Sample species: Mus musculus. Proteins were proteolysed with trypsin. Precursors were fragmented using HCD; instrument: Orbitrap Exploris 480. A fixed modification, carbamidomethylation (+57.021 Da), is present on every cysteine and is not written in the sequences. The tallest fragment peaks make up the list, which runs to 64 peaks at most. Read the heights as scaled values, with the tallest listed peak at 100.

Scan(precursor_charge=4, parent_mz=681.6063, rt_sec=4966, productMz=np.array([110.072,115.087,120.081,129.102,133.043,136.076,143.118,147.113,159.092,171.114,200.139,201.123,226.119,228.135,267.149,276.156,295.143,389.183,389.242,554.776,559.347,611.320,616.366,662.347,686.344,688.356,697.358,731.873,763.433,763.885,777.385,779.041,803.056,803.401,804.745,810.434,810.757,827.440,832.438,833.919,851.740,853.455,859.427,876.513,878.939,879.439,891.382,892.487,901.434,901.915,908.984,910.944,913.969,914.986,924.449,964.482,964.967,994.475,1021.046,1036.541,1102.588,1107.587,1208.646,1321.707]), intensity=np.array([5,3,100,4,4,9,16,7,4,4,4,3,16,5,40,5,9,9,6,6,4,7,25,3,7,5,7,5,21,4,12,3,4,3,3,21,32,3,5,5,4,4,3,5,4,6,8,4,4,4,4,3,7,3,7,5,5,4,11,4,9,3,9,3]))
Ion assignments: 147.113: y1 +K, 276.156: y2 +E, 389.242: y3 +I, 559.347: y5 +GI, 616.366: y6 +G, 763.433: y7 +F, 876.513: y8 +L, 1036.541: y9 +C, 1107.587: y10 +A, 1208.646: y11 +T, 1321.707: y12 +I, 914.986: y16^2+, 1021.046: y18^2+ +PD, 1102.588: y19^2+ +Y, 810.434: y21^3+ +PQ, 295.143: b2 +FF, 924.449: b15^2+, 129.102: y1-H2O, 267.149: a2, 143.118: int. GI-CO, 171.114: int. GI, 226.119: int. PQ, 228.135: int. GGI, 389.183: int. PQY, 110.072: imm(H), 120.081: imm(F), 133.043: imm(C(cam)), 136.076: imm(Y)
Call: FFPQYPDKELHITACLFGGIIEK
Match confidence: confident, 99%
Modified residues: only the fixed ones
Formula: C129H191N29O34S
Precursor mass error: +4.8 ppm
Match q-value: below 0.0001
From protein: CCR4-NOT transcription complex subunit 1 (Cnot1, Q6ZQ08)